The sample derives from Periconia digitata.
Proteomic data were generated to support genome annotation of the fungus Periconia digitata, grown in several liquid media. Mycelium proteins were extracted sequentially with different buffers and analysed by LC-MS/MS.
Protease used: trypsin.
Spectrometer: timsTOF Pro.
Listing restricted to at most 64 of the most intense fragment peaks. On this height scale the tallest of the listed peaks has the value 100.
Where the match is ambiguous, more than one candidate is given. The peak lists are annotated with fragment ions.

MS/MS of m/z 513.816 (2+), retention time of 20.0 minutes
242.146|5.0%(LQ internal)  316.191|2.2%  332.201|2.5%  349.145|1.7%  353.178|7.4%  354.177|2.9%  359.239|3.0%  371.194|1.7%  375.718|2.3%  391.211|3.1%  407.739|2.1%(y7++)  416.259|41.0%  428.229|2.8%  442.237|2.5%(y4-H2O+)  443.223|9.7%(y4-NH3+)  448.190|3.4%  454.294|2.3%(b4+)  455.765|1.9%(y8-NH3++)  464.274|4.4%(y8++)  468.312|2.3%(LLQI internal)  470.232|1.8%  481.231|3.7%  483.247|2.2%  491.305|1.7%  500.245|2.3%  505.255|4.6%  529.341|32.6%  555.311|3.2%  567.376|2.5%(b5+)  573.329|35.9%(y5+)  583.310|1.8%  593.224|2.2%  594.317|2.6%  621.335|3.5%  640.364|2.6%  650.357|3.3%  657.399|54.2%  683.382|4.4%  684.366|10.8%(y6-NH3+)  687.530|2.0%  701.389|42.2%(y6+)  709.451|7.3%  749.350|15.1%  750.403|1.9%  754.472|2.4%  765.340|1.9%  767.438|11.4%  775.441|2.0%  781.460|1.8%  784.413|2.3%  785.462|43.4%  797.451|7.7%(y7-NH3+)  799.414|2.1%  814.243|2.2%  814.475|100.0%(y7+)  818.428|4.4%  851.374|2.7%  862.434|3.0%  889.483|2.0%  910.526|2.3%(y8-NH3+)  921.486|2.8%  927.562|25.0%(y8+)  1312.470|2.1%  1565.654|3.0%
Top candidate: VLLQIQGQK
How sure: confident
Mods: none; Molecular formula: C46H83N13O13; Calculated mass: 1025.6233 Da; Backbone bonds with an ion: 5 of 8; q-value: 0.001